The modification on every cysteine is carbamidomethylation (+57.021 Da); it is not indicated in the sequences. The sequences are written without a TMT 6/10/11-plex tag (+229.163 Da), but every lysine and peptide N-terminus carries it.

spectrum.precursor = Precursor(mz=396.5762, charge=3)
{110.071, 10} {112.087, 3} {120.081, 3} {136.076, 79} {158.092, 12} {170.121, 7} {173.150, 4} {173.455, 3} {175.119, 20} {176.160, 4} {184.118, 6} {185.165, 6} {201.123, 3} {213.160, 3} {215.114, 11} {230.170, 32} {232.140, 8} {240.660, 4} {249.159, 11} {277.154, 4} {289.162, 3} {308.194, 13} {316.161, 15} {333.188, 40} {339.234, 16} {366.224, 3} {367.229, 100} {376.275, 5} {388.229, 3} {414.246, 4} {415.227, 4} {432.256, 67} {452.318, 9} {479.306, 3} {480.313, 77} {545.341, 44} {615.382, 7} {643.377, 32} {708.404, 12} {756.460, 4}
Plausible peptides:
#1 HLYIVTGR	almost certain
Mods: only the fixed ones
Chemical formula: C52[13C]4H91N14[15N]O13
Monoisotopic mass: 1186.7025 Da
Mass error: +3.6 ppm
Intensity explained: 93%
Cleavages seen: 7 of 7
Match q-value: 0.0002
Neutral mass: 1186.707 Da
Residues the ladder does not order: none
Marked peaks: 110.071 immonium H, 112.087 immonium R-NH3, 136.076 immonium Y, 158.092 y1-NH3, 175.119 y1, 184.118 b1++, 185.165 int IV-CO, 201.123 int VT, 213.160 int IV, 215.114 y2-NH3, 230.170 intact tag, 232.140 y2, 240.660 b2++, 249.159 int LY-CO, 277.154 int LY, 316.161 y3-NH3, 333.188 y3, 339.234 a1, 367.229 b1, 414.246 y4-H2O, 415.227 y4-NH3, 432.256 y4, 452.318 a2, 480.313 b2, 545.341 y5, 615.382 a3, 643.377 b3, 708.404 y6, 756.460 b4

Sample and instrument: The sample was sourced from Homo sapiens. Recorded for this sample: material: sperm from semen; clinical group: normal. The protein sample was treated with trypsin for digestion. For these measurements the instrument was Orbitrap Fusion and fragmentation was done by HCD.